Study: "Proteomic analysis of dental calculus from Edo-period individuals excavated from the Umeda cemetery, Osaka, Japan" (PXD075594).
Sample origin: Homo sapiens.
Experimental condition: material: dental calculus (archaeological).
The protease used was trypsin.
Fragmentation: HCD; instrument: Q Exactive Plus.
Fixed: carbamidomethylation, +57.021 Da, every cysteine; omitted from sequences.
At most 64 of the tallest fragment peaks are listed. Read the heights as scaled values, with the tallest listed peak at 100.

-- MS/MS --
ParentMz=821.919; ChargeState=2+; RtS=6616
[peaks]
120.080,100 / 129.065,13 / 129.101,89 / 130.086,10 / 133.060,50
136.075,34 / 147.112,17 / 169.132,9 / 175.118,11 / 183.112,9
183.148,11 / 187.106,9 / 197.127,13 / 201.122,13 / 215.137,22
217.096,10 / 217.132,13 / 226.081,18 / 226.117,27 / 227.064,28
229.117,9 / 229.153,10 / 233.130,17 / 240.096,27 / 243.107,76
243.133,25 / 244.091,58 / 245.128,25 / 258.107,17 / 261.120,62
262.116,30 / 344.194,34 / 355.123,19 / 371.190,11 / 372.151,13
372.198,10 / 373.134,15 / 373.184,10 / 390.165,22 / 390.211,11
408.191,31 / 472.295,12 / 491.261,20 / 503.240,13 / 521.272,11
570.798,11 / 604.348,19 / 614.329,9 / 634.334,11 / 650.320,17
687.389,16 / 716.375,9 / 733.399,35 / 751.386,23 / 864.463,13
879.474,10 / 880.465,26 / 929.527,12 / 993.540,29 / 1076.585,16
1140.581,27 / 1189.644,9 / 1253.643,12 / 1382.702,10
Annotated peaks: 133.060 [y_1 +N]; 261.120 [y_2 +Q]; 390.165 [y_3 +E]; 503.240 [y_4 +I]; 1253.643 [y_10]; 262.116 [b_2 +FN]; 390.211 [b_3 +K]; 634.334 [b_5 +PF]; 733.399 [b_6 +V]; 880.465 [b_7 +F]; 993.540 [b_8 +L]; 1140.581 [b_9 +M(+15.99)]; 570.798 [b_9^2]; 1382.702 [b_11 +IE]; 243.107 [y_2-H2O]; 244.091 [y_2-NH3]; 372.151 [y_3-H2O]; 373.134 [y_3-NH3]; 372.198 [b_3-H2O]; 373.184 [b_3-NH3]; 716.375 [b_6-NH3]; 1076.585 [b_9-CH4SO]; 215.137 [int(IE-CO)]; 217.132 [int(PF-CO)]; 240.096 [int(EQ-H2O)]; 243.133 [int(IE)]; 245.128 [int(PF)]; 258.107 [int(EQ)]; 344.194 [int(PFV)]; 371.190 [int(IEQ)]; 408.191 [int(FLM(+15.99))]; 491.261 [int(PFVF)]; 521.272 [int(FLM(+15.99)I)]; 604.348 [int(PFVFL)]; 120.080 [imm F]
Best hit: FNKPFVFLM(+15.99)IEQN, 99%
Modified residues: oxidation on M9
Elemental formula: C78H115N17O20S
Theoretical neutral mass: 1641.8225 Da
Share of listed intensity explained: 65%
Bond coverage: 10 of 12
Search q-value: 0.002
Source protein: Alpha-1-antitrypsin (SERPINA1, P01009)
Neutral mass: 1641.823 Da
Cleavage: one end was not made by the enzyme
Stretches of unproven order: F1-N2, P4-F5